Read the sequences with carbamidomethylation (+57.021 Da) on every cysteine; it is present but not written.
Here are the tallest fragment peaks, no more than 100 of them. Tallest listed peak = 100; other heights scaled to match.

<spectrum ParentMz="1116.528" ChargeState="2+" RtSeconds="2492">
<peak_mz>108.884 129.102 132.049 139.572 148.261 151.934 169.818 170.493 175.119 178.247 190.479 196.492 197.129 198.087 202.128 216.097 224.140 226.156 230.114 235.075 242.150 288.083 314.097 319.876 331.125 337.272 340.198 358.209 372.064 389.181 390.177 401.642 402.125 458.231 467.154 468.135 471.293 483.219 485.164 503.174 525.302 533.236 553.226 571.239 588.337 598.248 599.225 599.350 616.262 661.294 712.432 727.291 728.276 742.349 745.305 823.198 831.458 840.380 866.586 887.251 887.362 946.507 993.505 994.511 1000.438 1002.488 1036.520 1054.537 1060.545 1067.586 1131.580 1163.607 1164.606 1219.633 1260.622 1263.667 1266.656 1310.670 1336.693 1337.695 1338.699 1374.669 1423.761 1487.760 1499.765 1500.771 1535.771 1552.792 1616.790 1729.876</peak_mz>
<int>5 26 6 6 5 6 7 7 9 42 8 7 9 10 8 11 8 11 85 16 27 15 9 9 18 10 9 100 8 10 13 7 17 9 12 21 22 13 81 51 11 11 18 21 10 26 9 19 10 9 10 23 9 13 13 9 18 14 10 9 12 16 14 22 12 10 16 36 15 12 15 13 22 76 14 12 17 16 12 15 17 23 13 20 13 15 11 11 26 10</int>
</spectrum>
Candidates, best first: {"DGDNTIELNEANSM[+15.9949]IQIKPN": 0.99}
Modified residues: oxidation on M14
Monoisotopic mass: 2231.0376 Da
Backbone bonds with an ion: 15 of 19
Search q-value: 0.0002
Measured neutral mass: 2231.041 Da
Cleavage: one end was not made by the enzyme
Fragment matches: 358.209: y3; 230.114: y2; 485.164: b5-H2O; 503.174: b5; 242.150: int IQ; 1616.790: y14; 598.248: b6-H2O; 727.291: b7-H2O; 1374.669: y12; 471.293: y4; 1487.760: y13; 599.350: y5; 331.125: int DNT; 402.125: b4; 235.075: int SM[+15.9949]; 1310.670: y12-CH4SO; 946.507: y8; 1131.580: y10; 1060.545: y9; 288.083: b3; 1260.622: y11; 840.380: b8-H2O; 1423.761: y13-CH4SO; 745.305: b7; 1067.586: y10-CH4SO; 1552.792: y14-CH4SO; 216.097: int NT; 226.156: int KP; 712.432: y6; 1729.876: y15; 198.087: int NT-H2O; 616.262: b6; 728.276: b7-NH3; 340.198: y3-H2O; 599.225: b6-NH3

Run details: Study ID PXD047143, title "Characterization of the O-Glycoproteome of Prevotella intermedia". Biological source: Prevotella intermedia ATCC 25611 = DSM 20706. Experimental condition: strain: ATCC 25611. The peptides result from digestion with trypsin. The measurements were made on Orbitrap Fusion Lumos.